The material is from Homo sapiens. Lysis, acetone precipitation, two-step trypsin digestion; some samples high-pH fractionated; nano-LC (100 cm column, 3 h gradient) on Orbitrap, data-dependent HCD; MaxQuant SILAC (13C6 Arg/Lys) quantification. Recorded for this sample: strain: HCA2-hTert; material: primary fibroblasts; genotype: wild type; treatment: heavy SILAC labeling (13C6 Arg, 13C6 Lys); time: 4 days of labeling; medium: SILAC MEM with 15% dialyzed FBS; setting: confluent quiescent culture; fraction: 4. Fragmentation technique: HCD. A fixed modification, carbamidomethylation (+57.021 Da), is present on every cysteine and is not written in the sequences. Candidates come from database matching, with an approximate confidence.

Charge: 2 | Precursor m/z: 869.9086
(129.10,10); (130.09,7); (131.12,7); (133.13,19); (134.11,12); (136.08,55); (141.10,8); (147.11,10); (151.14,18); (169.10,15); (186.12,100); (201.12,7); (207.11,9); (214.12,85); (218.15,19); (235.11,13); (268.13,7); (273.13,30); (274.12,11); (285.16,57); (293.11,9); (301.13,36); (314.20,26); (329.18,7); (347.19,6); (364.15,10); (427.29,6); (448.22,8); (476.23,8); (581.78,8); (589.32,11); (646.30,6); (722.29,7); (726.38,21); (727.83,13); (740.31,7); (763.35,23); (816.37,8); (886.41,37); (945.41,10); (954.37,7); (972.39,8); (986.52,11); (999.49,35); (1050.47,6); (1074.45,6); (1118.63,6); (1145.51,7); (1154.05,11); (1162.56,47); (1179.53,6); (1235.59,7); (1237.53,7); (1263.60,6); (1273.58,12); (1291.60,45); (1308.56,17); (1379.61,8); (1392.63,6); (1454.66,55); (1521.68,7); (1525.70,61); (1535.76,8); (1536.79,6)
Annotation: 129.10 = y1-18 | 130.09 = y1-17 | 136.08 = immonium Y | 147.11 = y1 | 186.12 = a2 | 201.12 = y2-17 | 207.11 = int AY-28 | 214.12 = b2 | 218.15 = y2 | 235.11 = int AY | 268.13 = b3-17 | 285.16 = b3 | 293.11 = int YE | 329.18 = y3-18 | 347.19 = y3 | 364.15 = int AYE | 448.22 = b4 | 476.23 = y4 | 581.78 = y9^2 | 589.32 = y5 | 646.30 = y10^2 | 726.38 = y6 | 727.83 = y11^2 | 763.35 = y12^2 | 886.41 = y7 | 999.49 = y8 | 1162.56 = y9 | 1273.58 = y10-18 | 1291.60 = y10 | 1392.63 = b11 | 1454.66 = y11 | 1521.68 = b12 | 1525.70 = y12
Ranked matches: {"NVAYEYLCHLEEAK": "99%"}
PTMs: only the fixed ones
Formula: C77H115N19O25S
Theoretical neutral mass: 1737.8032 Da
Mass error: -0.3 ppm
Intensity explained: 70%
Order not shown by the fragments: N1-V2